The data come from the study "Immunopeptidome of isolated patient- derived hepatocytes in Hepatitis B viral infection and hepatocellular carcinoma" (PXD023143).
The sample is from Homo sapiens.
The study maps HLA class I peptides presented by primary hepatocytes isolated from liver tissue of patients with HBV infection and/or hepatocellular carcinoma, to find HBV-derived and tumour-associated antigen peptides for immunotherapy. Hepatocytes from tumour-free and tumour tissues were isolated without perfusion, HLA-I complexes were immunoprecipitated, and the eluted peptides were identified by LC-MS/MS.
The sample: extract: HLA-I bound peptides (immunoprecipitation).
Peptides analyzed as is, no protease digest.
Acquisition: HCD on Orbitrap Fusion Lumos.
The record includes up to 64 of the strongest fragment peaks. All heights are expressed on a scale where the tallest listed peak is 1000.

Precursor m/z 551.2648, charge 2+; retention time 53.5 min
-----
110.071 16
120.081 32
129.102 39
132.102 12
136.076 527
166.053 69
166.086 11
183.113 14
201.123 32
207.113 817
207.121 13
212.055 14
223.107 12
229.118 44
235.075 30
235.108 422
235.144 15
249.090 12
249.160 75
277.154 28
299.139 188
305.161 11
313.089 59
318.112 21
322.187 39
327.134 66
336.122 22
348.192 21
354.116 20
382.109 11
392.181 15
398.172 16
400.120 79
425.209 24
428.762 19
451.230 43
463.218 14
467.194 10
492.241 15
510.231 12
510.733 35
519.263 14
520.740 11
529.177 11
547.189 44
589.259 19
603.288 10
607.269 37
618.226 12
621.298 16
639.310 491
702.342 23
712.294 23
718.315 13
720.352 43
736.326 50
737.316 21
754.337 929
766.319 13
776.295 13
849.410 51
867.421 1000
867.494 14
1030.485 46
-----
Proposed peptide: AYLDSTERF
Match probability: 0.99
Mods: none | Calculated monoisotopic mass: 1100.5138 Da | Error: +1.1 ppm | Matched intensity: 81% | Cleavages seen: 7 of 8 | Protein match: Cullin-5 (CUL5, Q93034) | Observed mass: 1100.515 Da | Order taken from the database: S5-T6
Labelled peaks: y1+ +F 166.086 | y2+ +R 322.187 | y3+ +E 451.230 | y5+ +ST 639.310 | y6+ +D 754.337 | y7+ +L 867.421 | y8+ +Y 1030.485 | b2+ +AY 235.108 | b3+ +L 348.192 | b4+ +D 463.218 | y2-NH3+ 305.161 | y5-H2O+ 621.298 | y6-H2O+ 736.326 | y6-NH3+ 737.316 | y7-H2O+ 849.410 | y7-H2O++ 425.209 | a2+ 207.113 | internal LD-CO 201.123 | internal LD 229.118 | internal YL-CO 249.160 | internal YL 277.154 | internal YLD 392.181 | immonium F 120.081 | immonium Y 136.076